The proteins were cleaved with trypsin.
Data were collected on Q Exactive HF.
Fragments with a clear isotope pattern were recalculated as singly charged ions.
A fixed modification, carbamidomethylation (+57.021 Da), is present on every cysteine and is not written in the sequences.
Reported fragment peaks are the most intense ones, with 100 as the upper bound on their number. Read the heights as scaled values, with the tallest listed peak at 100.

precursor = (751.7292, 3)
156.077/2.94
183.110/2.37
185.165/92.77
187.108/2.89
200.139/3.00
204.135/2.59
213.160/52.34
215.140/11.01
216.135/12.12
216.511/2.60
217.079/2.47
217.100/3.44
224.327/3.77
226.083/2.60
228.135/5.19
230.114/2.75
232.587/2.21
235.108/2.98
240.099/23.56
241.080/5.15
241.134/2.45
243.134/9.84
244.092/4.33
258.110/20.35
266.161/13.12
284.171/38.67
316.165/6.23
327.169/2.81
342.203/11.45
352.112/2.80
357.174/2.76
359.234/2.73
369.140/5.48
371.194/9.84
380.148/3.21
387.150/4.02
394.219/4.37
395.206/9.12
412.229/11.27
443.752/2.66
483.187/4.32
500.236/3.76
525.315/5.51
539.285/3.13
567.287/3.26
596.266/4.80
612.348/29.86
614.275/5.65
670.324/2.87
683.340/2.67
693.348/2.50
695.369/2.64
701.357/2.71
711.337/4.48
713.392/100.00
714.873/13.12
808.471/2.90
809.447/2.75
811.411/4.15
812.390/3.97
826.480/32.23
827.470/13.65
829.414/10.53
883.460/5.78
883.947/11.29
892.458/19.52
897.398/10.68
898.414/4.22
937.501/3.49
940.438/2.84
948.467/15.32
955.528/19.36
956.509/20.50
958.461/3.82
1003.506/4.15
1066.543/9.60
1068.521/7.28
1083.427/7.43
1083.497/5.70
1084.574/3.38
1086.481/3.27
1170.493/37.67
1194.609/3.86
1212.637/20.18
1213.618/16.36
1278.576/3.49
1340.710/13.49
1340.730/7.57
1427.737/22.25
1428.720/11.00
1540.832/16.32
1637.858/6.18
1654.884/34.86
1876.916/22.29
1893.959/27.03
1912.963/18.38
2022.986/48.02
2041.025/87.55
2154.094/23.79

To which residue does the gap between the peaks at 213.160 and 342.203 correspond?
Gap 129.043: glutamate (E), residue mass 129.043.

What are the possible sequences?
VLEQENLSKEQEITSLQHK - confident, 99%

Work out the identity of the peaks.
185.165	a2
200.139	internal-NL-CO
213.160	b2
215.140	internal-IT
216.135	internal-SK
226.083	internal-EN-H2O
228.135	internal-NL
230.114	internal-EQ-CO
240.099	internal-EQ-H2O
243.134	internal-LE
244.092	internal-EN
258.110	internal-EQ
266.161	y2-H2O
284.171	y2
342.203	b3
357.174	internal-ENL
369.140	internal-EQE-H2O
371.194	internal-LEQ
387.150	internal-EQE
394.219	y3-H2O
395.206	y3-NH3
412.229	y3
500.236	internal-LEQE
525.315	y4
612.348	y5
713.392	y6
808.471	y7-H2O
809.447	y7-NH3
826.480	y7
883.460	y15-H2O++
883.947	y15-NH3++
892.458	y15++
937.501	y8-H2O
955.528	y8
956.509	y16++
1066.543	y9-NH3
1194.609	y10-H2O
1212.637	y10
1340.710	y11
1427.737	y12
1540.832	y13
1637.858	y14-NH3
1654.884	y14
1893.959	y16-H2O
2022.986	y17-H2O
2041.025	y17
2154.094	y18

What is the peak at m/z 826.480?
m/z 826.480 corresponds to y7, i.e. the last 7 residues (ITSLQHK), charge 1+.

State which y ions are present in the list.
y2, y3, y4, y5, y6, y7, y8, y10, y11, y12, y13, y14, y15, y16, y17 and y18.

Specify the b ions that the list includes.
b2 and b3.

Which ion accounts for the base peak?
Peak m/z 713.392 -> y6: the last 6 residues (TSLQHK), charge 1+.